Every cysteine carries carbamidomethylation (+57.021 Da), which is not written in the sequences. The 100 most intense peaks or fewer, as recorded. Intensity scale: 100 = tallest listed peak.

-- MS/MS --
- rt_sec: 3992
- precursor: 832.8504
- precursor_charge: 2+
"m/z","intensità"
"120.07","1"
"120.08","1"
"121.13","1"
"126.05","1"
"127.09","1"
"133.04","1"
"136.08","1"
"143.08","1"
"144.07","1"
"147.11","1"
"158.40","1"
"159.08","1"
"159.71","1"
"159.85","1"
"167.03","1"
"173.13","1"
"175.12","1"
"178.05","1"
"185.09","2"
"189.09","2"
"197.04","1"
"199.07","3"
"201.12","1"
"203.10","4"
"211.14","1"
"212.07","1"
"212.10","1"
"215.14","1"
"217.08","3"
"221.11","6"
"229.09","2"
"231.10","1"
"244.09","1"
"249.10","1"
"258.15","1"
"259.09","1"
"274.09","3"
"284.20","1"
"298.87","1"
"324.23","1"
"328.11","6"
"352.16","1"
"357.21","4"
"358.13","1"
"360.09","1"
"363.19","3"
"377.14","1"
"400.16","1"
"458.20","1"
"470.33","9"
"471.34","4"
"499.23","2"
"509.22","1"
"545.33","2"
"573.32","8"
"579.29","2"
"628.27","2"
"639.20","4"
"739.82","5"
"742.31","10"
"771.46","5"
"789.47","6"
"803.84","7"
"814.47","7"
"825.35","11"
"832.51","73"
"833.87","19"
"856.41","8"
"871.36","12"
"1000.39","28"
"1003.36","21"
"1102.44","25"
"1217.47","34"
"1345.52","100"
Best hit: DTEEEDFHVDQVTT (0.85)
Calculated mass: 1663.6849 Da; Bond coverage: 7 of 13; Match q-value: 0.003; Protein match: Alpha-1-antitrypsin (SERPINA1, P01009); Protein positions: 226-239; Observed mass: 1663.686 Da; Termini: one end was not made by the enzyme; Residues whose order the peaks leave open: D1-T2, E3-H8
Explained peaks: y1 (120.07) | y2 (221.11) | b2 (217.08) | b8 (1003.36) | b9 (1102.44) | b10 (1217.47) | b11 (1345.52) | y2-H2O (203.10) | b2-H2O (199.07) | b3-H2O (328.11) | a2 (189.09) | internal-VT-CO (173.13) | internal-VT (201.12) | internal-TE (231.10) | internal-DQ (244.09) | internal-EE (259.09) | internal-HVD (352.16) | internal-DFH (400.16) | internal-DFHV (499.23) | imm(F) (120.08)

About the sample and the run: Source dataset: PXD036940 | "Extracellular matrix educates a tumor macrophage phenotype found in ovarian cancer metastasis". Sample source (organism): Homo sapiens. Conditions of this sample: clinical group: ovarian cancer metastasis; extract: ECM enrichment, urea solubilization, trypsin digest. Digestion was done with trypsin. The peptides were measured on Q Exactive.